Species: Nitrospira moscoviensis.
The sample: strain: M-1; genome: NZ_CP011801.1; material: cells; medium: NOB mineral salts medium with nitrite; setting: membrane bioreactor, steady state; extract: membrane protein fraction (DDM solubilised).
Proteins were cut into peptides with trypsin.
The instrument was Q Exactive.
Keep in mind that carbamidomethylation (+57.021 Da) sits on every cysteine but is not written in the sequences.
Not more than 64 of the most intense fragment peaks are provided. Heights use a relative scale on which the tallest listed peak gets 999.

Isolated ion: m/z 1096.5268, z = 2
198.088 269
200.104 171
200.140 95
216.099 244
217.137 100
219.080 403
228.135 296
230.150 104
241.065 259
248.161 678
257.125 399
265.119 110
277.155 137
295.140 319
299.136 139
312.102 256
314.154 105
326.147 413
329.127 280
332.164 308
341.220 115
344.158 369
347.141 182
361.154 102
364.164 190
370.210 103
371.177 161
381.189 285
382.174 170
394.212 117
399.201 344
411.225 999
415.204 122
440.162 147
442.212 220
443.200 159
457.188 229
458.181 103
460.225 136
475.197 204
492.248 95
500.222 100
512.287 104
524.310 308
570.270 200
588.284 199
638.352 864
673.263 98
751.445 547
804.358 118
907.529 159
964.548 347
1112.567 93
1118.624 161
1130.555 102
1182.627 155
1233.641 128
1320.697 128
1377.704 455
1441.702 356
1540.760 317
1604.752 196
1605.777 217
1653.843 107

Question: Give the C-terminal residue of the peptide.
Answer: Lysine, written K.

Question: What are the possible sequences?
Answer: GAQSMLYGSDAM(ox)GGVINIYTK 99%

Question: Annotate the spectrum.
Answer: 411.225 -> y3, 638.352 -> y5, 248.161 -> y2, 751.445 -> y6, 1377.704 -> y14-CH4SO, 326.147 -> b4-H2O, 219.080 -> internal-SM, 257.125 -> b3, 344.158 -> b4, 1441.702 -> y14, 964.548 -> y9, 1540.760 -> y15-CH4SO, 332.164 -> internal-SML, 524.310 -> y4, 228.135 -> internal-IN, 329.127 -> internal-QSM-H2O, 198.088 -> internal-QS-H2O, 216.099 -> internal-QS, 457.188 -> b5-H2O, 475.197 -> b5, 570.270 -> b6-H2O, 588.284 -> b6, 1604.752 -> y15, 347.141 -> internal-QSM, 200.104 -> internal-AQ, 1118.624 -> y11-CH4SO, 907.529 -> y8, 1182.627 -> y11, 277.155 -> internal-LY, 460.225 -> internal-QSML, 341.220 -> internal-INI, 265.119 -> internal-YT, 1653.843 -> y16-CH4SO, 314.154 -> internal-SML-H2O, 230.150 -> y2-H2O, 361.154 -> internal-M(ox)GGV, 200.140 -> internal-IN-CO, 492.248 -> internal-NIYT

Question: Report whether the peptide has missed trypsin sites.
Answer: Missed cleavages: none.

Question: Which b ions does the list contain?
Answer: b3, b4, b5 and b6.

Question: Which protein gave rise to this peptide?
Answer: Putative Vitamin B12 transporter BtuB (NITMOv2_1830, A0A0K2GBC1), residues 147 to 167.